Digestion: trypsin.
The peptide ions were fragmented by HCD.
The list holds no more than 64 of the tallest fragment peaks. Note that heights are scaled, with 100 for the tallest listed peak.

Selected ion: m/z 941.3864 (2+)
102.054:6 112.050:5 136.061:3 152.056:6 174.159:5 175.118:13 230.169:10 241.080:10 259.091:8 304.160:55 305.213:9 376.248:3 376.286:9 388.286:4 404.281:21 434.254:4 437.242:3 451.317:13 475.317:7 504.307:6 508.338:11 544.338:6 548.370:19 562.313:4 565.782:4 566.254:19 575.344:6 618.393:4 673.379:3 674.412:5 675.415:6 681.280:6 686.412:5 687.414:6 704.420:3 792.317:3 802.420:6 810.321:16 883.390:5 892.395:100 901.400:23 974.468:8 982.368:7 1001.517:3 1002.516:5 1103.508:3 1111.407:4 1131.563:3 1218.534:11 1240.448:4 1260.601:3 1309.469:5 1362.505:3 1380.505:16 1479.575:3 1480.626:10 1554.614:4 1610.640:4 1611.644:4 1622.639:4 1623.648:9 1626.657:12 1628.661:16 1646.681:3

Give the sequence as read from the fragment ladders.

The precursor is at m/z 941.3864, its charge is 2+, and its neutral mass is 1880.758 Da.

y series (read from the C-terminus; start 19.018, water plus a proton):
y1 175.118: +156.100 = R
y2 304.160: +129.042 = E
y4 566.254: +262.094 = perhaps D + F, or M + M (order unknown)
y5 681.280: +115.026 = D
y6 810.321: +129.041 = E
y8 982.368: +172.047 = perhaps D + G (order unknown)
y9 1111.407: +129.039 = E
y10 1240.448: +129.041 = E
Gap from the last y ion to MH+: 641.32 = a gap (residues unknown)

Reading from the N-terminal end, the b series starts at a proton (1.007):
b1 404.281: +403.274 = V with the terminal +304.21
b2 475.317: +71.036 = A

The complement of y 1240.448 lies 167.01 from b 475.317: S(+79.97)

Sequence with mass gaps: (tmtpro)-VAS(ph)EE[172.047]ED[262.094]ER.

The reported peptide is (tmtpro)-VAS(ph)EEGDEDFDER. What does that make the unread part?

172.047: GD, 172.048 by calculation
262.094: FD, 262.095 by calculation
Peptide mass: 1880.764 Da (calculated).

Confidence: 99%
Ions assigned: 102.054 = immonium E | 175.118 = y(1) | 241.080 = internal EE-H2O | 259.091 = internal EE | 304.160 = y(2) | 305.213 = cleaved tag | 376.286 = a(1) | 404.281 = b(1) | 475.317 = b(2) | 544.338 = b(3)-H3PO4 | 566.254 = y(4) | 673.379 = b(4)-H3PO4 | 681.280 = y(5) | 792.317 = y(6)-H2O | 802.420 = b(5)-H3PO4 | 810.321 = y(6) | 892.395 = prec-H3PO4++ | 974.468 = b(7)-H3PO4 | 982.368 = y(8) | 1103.508 = b(8)-H3PO4 | 1111.407 = y(9) | 1218.534 = b(9)-H3PO4 | 1240.448 = y(10) | 1309.469 = y(11)-H3PO4 | 1380.505 = y(12)-H3PO4 | 1480.626 = b(11)-H3PO4